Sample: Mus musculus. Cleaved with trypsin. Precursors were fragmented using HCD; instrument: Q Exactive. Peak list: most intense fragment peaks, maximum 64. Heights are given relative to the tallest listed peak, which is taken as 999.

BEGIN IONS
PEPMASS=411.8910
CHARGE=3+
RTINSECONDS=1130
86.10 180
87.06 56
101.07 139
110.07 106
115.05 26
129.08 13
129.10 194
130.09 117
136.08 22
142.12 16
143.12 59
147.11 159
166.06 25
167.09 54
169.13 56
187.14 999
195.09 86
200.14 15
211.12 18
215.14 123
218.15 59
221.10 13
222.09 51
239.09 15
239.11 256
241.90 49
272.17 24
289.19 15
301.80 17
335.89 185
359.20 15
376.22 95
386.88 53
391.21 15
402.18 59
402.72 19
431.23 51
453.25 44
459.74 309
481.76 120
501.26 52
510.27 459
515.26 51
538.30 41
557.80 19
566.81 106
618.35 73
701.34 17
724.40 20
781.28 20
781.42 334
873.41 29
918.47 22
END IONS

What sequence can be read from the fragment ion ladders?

The 3+ precursor at m/z 411.8910 corresponds to a neutral mass of 1232.651 Da.

y series, reading in from the C-terminus, initial value water plus a proton (19.018):
y1 147.11: +128.09 = K
y2 218.15: +71.04 = A
y3 289.19: +71.04 = A
y4 376.22: +87.03 = S
y? 618.35: +242.13 = perhaps E + L/I, or K + N (order unknown)
y? 781.42: +163.07 = Y
What remains between the final y ion and the whole peptide (MH+)? 452.24 = residues left unassigned

Starting from a proton (1.007), the b series reads from the N-terminus:
b2 215.14: +214.13 = perhaps L/I + T (order unknown)
b4 453.25: +238.11 = perhaps H + T (order unknown)

The steps fix [214.13][238.11]Y[242.13]SAAK, where a mass stands for residues that they leave open.

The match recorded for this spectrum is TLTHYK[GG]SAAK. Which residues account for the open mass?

214.13 Da is TL, whose residues add up to 214.132.
238.11 Da is TH, whose residues add up to 238.107.
242.13 Da is K[GG], whose residues add up to 242.138.
Whole peptide: calculated 1232.651 Da, measured 1232.651.

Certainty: secure
Ion assignments:
mz,ion
86.10,imm L/I
110.07,imm H
129.10,y1-H2O
130.09,y1-NH3
136.08,imm Y
147.11,y1
187.14,a2
200.14,y2-H2O
211.12,int TH-CO
215.14,b2
218.15,y2
221.10,int TH-H2O
239.11,int TH
289.19,y3
376.22,y4
391.21,y6 2+
402.18,int THY
453.25,b4
459.74,y7 2+
501.26,y8-H2O 2+
510.27,y8 2+
557.80,y9-H2O 2+
566.81,y9 2+
618.35,y5
781.42,y6